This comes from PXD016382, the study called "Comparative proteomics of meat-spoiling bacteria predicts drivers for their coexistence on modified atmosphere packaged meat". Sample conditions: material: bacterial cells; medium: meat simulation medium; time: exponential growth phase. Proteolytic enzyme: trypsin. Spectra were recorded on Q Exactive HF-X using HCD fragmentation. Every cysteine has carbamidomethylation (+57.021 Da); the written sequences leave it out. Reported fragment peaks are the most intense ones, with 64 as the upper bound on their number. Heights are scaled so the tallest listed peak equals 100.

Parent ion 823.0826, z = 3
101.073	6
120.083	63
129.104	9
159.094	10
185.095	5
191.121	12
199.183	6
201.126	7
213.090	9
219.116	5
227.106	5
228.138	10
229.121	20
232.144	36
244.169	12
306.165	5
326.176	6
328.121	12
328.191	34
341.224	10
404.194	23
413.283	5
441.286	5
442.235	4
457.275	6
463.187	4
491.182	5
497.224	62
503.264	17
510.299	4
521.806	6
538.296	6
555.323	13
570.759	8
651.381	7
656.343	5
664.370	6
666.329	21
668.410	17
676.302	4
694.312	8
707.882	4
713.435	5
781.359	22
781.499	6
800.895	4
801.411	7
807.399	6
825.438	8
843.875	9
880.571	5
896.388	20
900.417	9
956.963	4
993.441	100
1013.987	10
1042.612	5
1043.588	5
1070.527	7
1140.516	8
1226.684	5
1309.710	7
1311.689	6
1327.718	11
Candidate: LDVINLISKDDTFPDDYVGDGR
Posterior probability: 0.99
Competing matches: none
Modified residues: none
Monoisotopic mass: 2466.1914 Da
Matched intensity: 78%
Bond coverage: 15 of 21
Species: Brochothrix thermosphacta
Residues whose order the peaks leave open: L1-D2, S8-D11, G19-D20, G21-R22
Matched peaks: y9+ (993.441), imm F (120.083), y9++ (497.224), y2+ (232.144), b3+ (328.191), y4+ (404.194), y7+ (781.359), y6+ (666.329), y8+ (896.388), b2+ (229.121), y5+ (503.264), b6+ (668.410), b5+ (555.323), int PDD (328.121), b12+ (1327.718), int INL (341.224), int IN (228.138), y18++ (1013.987), y15++ (843.875), int PD (213.090), y16++ (900.417), y10+ (1140.516), y10++ (570.759), b12-H2O+ (1309.710), a2+ (201.126), b6-NH3+ (651.381), y19++ (1070.527), b5-NH3+ (538.296), b12++ (664.370), b7+ (781.499), int PDDY (491.182), int PD-CO (185.095), b11+ (1226.684), y17++ (956.963), int DVIN (442.235)